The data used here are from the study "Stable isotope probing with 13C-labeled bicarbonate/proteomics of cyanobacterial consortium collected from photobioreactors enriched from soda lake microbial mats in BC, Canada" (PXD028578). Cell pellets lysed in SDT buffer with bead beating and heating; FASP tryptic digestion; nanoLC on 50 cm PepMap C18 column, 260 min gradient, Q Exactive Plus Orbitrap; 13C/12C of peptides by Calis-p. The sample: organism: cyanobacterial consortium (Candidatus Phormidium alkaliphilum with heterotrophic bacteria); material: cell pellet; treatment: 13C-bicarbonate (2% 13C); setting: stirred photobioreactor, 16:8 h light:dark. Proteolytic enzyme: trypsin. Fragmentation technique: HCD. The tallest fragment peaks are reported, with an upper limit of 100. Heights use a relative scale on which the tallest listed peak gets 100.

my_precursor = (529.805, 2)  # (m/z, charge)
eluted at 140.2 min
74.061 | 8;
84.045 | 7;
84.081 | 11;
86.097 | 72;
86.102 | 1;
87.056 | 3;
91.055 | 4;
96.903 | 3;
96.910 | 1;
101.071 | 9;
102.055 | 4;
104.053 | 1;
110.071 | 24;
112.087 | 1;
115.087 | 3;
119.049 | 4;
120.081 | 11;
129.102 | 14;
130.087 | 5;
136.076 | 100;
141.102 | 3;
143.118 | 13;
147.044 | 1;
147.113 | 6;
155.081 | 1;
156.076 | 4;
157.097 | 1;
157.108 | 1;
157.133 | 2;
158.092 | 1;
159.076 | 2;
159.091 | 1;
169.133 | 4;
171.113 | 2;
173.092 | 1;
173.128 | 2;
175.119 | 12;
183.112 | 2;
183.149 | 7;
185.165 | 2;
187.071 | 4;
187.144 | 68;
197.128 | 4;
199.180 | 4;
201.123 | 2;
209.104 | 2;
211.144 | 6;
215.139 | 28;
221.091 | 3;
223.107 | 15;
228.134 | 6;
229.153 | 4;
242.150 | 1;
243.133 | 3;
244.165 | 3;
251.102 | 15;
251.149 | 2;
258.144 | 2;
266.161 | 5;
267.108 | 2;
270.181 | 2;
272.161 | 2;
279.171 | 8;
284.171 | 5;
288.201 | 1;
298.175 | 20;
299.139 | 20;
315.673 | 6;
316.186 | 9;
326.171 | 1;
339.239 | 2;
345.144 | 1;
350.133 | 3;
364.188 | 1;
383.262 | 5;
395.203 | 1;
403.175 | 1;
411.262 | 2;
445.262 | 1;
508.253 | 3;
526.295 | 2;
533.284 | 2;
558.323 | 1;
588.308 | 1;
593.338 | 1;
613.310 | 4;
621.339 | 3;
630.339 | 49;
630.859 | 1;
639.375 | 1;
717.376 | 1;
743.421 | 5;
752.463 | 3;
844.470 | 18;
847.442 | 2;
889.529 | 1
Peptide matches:
* TLTLPLMNR - 99%
Modifications: none | Formula: C46H83N13O13S | Share of listed intensity explained: 45% | Cleavages seen: 5 of 8 | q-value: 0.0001 | Neutral mass: 1057.595 Da
What each peak is: Imm-L/I at 86.097 | a2 at 187.144 | y5 at 630.339 | b2 at 215.139 | b3-18 at 298.175 | y7 at 844.470 | y1 at 175.119 | b3 at 316.186 | a1 at 74.061 | internal LP-28 at 183.149 | y5^2 at 315.673 | internal LP at 211.144 | y6 at 743.421 | b2-18 at 197.128 | y5-17 at 613.310 | Imm-N at 87.056 | b4-18 at 411.262 | y4 at 533.284 | Imm-M at 104.053 | y3-17 at 403.175 | y1-17 at 158.092 | y1-18 at 157.108 | Imm-R-17 at 112.087